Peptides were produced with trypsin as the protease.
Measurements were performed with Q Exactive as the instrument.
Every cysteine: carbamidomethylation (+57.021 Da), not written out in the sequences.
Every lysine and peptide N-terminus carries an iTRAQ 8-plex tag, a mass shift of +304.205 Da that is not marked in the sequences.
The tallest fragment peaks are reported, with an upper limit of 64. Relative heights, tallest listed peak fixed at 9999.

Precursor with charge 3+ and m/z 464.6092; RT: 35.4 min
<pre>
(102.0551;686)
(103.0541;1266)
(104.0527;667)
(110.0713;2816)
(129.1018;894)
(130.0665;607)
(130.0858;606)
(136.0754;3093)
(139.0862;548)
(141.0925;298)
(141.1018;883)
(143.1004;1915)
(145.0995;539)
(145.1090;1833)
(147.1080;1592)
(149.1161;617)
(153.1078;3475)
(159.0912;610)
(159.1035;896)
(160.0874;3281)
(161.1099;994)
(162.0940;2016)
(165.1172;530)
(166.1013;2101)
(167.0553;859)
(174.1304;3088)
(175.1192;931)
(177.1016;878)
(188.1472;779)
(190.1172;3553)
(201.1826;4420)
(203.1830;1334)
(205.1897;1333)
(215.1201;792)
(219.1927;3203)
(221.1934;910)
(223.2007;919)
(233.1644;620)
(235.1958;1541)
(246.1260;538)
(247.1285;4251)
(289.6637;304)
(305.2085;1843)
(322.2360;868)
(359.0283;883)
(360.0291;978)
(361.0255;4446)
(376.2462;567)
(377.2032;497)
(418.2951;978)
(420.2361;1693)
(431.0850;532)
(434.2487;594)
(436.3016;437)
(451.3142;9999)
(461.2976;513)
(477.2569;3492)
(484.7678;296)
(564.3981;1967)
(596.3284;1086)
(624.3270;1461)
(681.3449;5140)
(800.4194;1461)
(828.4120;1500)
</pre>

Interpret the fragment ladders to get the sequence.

At charge 3+, a precursor m/z of 464.6092 gives a neutral mass of 1390.806 Da.

We read the b series from the N-terminus, starting from a proton (1.007):
b1 420.2361: +419.2288 = D with the terminal +304.21
b2 477.2569: +57.0208 = G
b3 624.3270: +147.0701 = F
b4 681.3449: +57.0179 = G
b5 828.4120: +147.0671 = F
Taking water and the last b ion from MH+ leaves 545.39 = a gap (could be K(+304.21) + L/I, in either order)

Partial sequence: DGFGF{545.39}.

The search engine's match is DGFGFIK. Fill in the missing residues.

The gap of 545.39 is IK(+304.21), calculated 545.384.
Its calculated mass is 1390.807 Da, and the precursor gives 1390.806.

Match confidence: secure, 99%
Peak identities: 451.3142 (y1 +K), 564.3981 (y2 +I), 420.2361 (b1 +D), 477.2569 (b2 +G), 624.3270 (b3 +F), 681.3449 (b4 +G), 828.4120 (b5 +F), 596.3284 (a3), 800.4194 (a5), 305.2085 (intact tag)